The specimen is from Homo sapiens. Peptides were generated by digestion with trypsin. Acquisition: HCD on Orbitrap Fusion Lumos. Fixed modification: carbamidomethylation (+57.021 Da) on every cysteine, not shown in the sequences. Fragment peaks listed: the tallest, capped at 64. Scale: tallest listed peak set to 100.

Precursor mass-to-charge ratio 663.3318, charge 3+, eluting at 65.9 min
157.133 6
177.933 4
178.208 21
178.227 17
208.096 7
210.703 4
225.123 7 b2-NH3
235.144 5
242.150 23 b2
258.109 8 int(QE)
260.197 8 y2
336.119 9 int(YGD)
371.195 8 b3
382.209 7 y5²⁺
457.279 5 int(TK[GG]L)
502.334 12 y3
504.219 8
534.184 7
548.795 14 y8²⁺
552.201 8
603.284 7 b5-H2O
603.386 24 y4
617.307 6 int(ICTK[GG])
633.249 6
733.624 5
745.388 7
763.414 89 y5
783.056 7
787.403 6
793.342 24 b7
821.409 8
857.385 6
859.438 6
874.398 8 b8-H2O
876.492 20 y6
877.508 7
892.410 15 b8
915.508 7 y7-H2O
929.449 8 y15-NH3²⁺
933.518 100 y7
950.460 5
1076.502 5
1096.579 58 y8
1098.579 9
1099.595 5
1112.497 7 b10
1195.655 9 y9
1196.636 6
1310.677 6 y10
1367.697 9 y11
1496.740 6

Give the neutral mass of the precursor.
With 1.00728 as the proton mass, (m/z − 1.00728) × 3 = 1986.974 Da.

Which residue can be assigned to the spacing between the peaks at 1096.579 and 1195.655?
The distance between the peaks is 99.076, which fits the residue mass of valine (V), 99.068.

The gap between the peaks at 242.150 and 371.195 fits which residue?
Observed 129.045, residue mass 129.043, matched to glutamate (E).

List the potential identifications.
IQESYGDVYGICTK[GG]LK - 0.99

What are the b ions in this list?
b2, b3, b7, b8 and b10.

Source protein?
Plasma membrane calcium-transporting ATPase 1 (ATP2B1, P20020), residues 49 to 64.

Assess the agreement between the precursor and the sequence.
m/z calculated: 663.3313. Resulting error: +0.8 ppm.